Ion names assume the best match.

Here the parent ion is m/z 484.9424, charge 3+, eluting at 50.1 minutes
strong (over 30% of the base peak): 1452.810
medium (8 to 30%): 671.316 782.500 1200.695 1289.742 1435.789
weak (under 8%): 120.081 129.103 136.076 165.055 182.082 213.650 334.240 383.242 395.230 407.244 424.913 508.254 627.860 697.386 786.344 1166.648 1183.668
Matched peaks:
ion	m/z
imm. F	120.08
imm. Y	136.08
y1	182.08
b3^2	213.65
b5^2	334.24
b6-NH3^2	383.24
b10-NH3^2	627.86
y5	671.32
b6	782.50
y6	786.34
b9-NH3	1183.67
b9	1200.70
prec	1452.81
Match: RLRLKDFRDAY
Probability correct: 99%
Modifications: none
Theoretical neutral mass: 1451.7997 Da
Mass error: +3.9 ppm
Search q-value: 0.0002
Source protein: H(+)/Cl(-) exchange transporter 7 (CLCN7, P51798)
Protein positions: 705-715
Measured neutral mass: 1451.805 Da

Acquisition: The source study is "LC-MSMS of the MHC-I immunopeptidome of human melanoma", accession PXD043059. The sample comes from Homo sapiens. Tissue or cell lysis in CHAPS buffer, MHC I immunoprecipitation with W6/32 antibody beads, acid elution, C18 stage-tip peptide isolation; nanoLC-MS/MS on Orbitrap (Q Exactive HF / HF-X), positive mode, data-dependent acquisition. No protease was added before measurement.